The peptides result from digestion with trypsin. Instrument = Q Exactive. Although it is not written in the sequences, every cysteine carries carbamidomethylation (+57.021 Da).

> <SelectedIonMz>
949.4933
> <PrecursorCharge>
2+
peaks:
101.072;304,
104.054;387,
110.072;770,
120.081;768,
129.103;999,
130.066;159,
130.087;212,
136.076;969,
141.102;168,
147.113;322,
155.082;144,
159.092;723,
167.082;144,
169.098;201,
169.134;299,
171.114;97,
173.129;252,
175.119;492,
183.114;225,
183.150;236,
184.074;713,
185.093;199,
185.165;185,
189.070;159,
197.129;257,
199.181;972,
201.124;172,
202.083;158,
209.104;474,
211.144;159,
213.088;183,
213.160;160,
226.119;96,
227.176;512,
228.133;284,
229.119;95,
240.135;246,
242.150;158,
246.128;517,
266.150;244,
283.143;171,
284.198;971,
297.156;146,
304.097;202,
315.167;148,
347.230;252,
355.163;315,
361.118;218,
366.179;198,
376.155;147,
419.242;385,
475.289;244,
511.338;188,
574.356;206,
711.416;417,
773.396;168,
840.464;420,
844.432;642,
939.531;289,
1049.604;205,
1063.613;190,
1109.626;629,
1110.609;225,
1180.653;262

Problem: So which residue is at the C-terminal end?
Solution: That is lysine (K).

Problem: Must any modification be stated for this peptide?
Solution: The answer is no.

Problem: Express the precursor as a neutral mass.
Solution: Neutral mass: 1896.972 Da; formula: (m/z − 1.00728) × 2.

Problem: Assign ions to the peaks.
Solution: 101.072: Imm-Q, 104.054: Imm-M, 110.072: Imm-H, 129.103: y1-H2O, 130.087: y1-NH3, 147.113: y1, 199.181: a2, 227.176: b2, 242.150: internal AGL, 284.198: b3, 297.156: internal VQS-H2O, 304.097: internal MGD, 315.167: internal VQS, 347.230: y3, 361.118: internal GMGD, 366.179: internal VEH, 475.289: y4, 574.356: y5, 711.416: y6, 840.464: y7, 939.531: y8, 1109.626: y10

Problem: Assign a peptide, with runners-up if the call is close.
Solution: LLGMGDMAGLVEHVQSLK
How sure: 99%
Other possibilities: none

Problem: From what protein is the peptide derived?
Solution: Signal recognition particle 54 kDa protein (NCU09696, Q1K6J6), residues 294 to 311.

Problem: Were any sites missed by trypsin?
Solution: Zero missed sites.